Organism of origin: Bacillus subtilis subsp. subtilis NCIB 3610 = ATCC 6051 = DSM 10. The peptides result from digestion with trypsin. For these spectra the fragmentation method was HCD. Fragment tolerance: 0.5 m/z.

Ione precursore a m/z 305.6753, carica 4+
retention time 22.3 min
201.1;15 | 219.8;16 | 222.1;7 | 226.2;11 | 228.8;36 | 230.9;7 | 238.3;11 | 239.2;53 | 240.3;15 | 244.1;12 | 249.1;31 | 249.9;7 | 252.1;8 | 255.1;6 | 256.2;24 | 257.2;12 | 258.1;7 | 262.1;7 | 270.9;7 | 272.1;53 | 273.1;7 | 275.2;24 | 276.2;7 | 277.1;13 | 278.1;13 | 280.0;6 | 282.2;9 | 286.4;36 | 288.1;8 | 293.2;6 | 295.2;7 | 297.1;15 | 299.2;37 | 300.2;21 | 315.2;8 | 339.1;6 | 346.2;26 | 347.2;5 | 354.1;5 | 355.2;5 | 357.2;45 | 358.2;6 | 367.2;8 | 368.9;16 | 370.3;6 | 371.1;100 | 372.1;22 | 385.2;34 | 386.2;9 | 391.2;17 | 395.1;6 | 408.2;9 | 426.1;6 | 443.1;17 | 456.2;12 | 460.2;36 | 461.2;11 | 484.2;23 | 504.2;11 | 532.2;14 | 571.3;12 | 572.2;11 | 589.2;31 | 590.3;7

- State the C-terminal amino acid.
  K = lysine.

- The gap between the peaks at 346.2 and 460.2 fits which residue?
  Here the gap is 114.0, a match for asparagine (N) with its residue mass of 114.0.

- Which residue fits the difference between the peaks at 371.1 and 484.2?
  Observed 113.1, residue mass 113.1, matched to leucine or isoleucine (L/I).

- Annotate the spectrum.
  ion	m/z
y2	275.2
y3	346.2
y4	460.2
y5	589.2
y5 2+	295.2
y6 2+	368.9
b3	371.1
b4	484.2
b3-NH3	354.1
a4	456.2
b3 isotope	372.1
y4 isotope	461.2
y5 isotope	590.3

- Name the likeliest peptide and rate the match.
  1. VRDLFENAKK - 99%

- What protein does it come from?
  ATP-dependent zinc metalloprotease FtsH (ftsH, P37476), residues 242 to 251.

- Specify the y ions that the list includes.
  y2, y3, y4, y5 and y6.